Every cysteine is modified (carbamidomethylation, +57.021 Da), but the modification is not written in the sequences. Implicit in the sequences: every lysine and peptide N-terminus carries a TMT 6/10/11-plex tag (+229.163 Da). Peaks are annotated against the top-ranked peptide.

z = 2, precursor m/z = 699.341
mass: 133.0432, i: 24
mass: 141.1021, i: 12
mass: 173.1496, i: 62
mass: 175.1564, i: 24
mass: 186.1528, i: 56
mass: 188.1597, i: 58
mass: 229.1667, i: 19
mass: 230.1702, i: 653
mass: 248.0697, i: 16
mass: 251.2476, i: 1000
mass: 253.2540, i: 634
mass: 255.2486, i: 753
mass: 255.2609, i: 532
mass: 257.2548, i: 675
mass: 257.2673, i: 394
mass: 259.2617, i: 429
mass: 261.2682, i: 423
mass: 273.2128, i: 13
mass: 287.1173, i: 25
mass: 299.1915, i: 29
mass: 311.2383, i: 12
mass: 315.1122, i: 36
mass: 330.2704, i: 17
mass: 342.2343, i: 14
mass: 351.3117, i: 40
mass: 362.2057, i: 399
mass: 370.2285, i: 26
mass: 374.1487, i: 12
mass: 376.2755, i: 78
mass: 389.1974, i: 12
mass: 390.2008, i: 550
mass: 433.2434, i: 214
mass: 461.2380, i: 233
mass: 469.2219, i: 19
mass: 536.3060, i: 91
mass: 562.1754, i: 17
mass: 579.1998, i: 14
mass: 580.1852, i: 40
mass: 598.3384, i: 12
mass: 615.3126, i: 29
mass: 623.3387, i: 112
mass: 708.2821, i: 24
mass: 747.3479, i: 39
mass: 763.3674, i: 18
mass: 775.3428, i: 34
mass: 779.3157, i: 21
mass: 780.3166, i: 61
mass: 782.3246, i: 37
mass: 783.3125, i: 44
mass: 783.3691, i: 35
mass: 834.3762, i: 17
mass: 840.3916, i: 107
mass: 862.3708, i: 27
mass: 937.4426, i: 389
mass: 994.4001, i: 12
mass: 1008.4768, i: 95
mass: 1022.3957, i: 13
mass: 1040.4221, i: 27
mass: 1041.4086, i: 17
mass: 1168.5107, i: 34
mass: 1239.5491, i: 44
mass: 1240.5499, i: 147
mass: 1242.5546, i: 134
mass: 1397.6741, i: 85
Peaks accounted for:
| m/z | ion |
|---|---|
| 376.28 | y1 +K |
| 536.31 | y2 +C |
| 623.34 | y3 +S |
| 783.37 | y4 +C |
| 840.39 | y5 +G |
| 937.44 | y6 +P |
| 469.22 | y6^2+ |
| 1008.48 | y7 +A |
| 390.20 | b1 +C |
| 461.24 | b2 +A |
| 615.31 | b4 +PG |
| 775.34 | b5 +C |
| 862.37 | b6 +S |
| 1022.40 | b7 +C |
| 362.21 | a1 |
| 433.24 | a2 |
| 747.35 | a5 |
| 834.38 | a6 |
| 1397.67 | precursor |
| 315.11 | internal PGC |
| 562.18 | internal PGCSC |
| 133.04 | imm(C(cam)) |
| 230.17 | cleaved tag |
Top candidate: CAPGCSCK (high, 99%)
Modified residues: only the fixed ones
Chemical formula: C50[13C]8H98N14[15N]2O17S3
Backbone bonds with an ion: 7 of 7
Measured neutral mass: 1396.667 Da
Stretches of unproven order: none

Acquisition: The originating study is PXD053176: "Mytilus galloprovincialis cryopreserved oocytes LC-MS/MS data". Species sampled: Mytilus galloprovincialis. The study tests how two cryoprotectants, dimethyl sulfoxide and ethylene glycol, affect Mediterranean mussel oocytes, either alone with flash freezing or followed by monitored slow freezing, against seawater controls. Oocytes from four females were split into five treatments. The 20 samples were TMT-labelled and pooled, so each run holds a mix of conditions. Recorded for this sample: material: oocytes; multiplexed conditions: seawater control, DMSO 1.5 M, ethylene glycol 1.5 M, each cryoprotectant with flash freezing or monitored slow freezing; fraction: 5. Digestion enzyme: trypsin. Instrument | LTQ Orbitrap Elite.